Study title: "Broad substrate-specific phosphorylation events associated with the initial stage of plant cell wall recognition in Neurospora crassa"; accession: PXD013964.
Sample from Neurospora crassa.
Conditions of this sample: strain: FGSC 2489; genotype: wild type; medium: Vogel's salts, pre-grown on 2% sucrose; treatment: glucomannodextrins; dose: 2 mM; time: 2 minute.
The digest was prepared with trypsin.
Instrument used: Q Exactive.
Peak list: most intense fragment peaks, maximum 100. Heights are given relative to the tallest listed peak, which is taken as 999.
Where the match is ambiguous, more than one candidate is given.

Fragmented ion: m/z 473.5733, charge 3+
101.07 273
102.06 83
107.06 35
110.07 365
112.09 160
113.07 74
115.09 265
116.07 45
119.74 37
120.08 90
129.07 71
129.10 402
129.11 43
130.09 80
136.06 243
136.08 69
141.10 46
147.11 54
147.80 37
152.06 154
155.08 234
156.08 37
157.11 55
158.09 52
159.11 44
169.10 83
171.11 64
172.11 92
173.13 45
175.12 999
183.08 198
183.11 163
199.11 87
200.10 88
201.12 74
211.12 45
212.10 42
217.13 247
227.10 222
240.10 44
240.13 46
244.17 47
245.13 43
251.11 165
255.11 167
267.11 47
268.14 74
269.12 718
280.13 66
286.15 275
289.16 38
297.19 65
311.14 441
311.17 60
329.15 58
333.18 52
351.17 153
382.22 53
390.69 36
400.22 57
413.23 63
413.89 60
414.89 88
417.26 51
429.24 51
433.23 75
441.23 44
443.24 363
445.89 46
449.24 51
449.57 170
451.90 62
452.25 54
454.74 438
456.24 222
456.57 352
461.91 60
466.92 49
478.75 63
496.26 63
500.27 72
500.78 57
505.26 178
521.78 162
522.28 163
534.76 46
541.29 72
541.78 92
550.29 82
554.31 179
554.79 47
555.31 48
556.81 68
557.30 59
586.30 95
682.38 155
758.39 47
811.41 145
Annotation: 147.11 (y1+); 417.26 (y3+); 554.31 (y4+); 682.38 (y5+); 811.41 (y6+); 454.74 (y7++); 505.26 (y8++); 554.79 (y9++); 183.08 (b2+); 311.14 (b3+); 129.10 (y1-H2O+); 130.09 (y1-NH3+); 400.22 (y3-NH3+); 333.18 (y5-NH3++); 496.26 (y8-H2O++); 155.08 (a2+); 101.07 (imm(Q)); 102.06 (imm(E)); 110.07 (imm(H)); 112.09 (imm(R-NH3))
Peptide candidates:
- (-17.03)-QAQVTPEQHNRK: 99%
Mods: cyclisation to pyroglutamate on the N-terminus
Chemical formula: C59H95N21O20
Error: -5.7 ppm
Cleavages seen: 9 of 11
Species: Neurospora crassa
Order not shown by the fragments: Q1-A2, N10-R11